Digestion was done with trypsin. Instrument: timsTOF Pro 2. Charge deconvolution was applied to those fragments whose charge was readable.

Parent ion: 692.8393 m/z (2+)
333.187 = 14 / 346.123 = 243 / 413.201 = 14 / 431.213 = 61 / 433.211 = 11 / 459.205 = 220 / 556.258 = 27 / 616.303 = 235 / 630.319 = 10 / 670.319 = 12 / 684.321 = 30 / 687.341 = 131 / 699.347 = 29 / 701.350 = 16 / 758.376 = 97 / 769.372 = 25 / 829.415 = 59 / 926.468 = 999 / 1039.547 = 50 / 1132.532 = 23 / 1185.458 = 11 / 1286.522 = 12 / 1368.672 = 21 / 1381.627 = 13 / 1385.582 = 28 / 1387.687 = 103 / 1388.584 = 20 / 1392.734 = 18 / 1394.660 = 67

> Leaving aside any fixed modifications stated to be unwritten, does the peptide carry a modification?
No reportable modification.

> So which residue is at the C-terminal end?
That is arginine (R).

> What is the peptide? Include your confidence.
TDELPAAAPADSAR (0.99)

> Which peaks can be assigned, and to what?
y3 333.19, b3 346.12, a4 431.21, b4 459.21, b5 556.26, y6 616.30, y7-NH3 670.32, prec-NH3²⁺ 684.32, y7 687.34, y8 758.38, b8 769.37, y9 829.42, y10 926.47, y11 1039.55

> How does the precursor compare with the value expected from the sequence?
Calculated m/z 692.8388 implies an error of +0.7 ppm.